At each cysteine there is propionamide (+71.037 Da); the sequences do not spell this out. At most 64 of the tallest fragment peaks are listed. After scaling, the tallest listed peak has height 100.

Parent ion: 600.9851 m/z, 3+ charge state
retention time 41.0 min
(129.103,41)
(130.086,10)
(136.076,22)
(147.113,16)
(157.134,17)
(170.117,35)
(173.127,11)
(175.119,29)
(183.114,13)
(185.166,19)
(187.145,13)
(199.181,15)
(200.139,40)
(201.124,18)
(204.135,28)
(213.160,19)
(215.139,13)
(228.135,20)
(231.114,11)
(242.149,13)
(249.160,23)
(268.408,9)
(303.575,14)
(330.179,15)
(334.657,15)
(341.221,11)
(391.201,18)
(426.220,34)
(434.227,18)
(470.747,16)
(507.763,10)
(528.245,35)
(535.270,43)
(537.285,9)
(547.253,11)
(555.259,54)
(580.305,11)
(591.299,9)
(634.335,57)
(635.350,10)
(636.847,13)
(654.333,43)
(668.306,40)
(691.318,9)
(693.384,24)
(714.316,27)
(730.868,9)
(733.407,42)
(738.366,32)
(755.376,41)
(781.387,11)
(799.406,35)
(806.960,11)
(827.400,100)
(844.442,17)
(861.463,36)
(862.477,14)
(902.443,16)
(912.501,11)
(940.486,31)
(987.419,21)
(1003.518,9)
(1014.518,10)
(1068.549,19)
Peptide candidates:
#1 [Formyl]-NRPSSGSLIQVVTTEGK, probability 0.25
#2 NRPSSGS[Formyl]LIQVVTTEGK, probability 0.15
#3 NRPS[Formyl]SGSLIQVVTTEGK, probability 0.15
#4 NRPSS[Formyl]GSLIQVVTTEGK, probability 0.15
Neutral mass: 1799.933 Da
Peaks accounted for, assuming the first:
y1-18: 129.103
y1-17: 130.086
y1: 147.113
y2: 204.135
int(IQV): 341.221
y4: 434.227
b9^2: 470.747
y5: 535.270
y6: 634.335
b7: 714.316
y7: 733.407
b15^2: 799.406
b8: 827.400
y8-17: 844.442
y8: 861.463
b9: 940.486
b10: 1068.549

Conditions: The specimen is from Bos taurus. The sample: strain: German Holstein; material: kidney cortex and medulla; medium: total mixed ration, 15% crude protein. Protease used: trypsin. Instrument of acquisition: Q Exactive HF.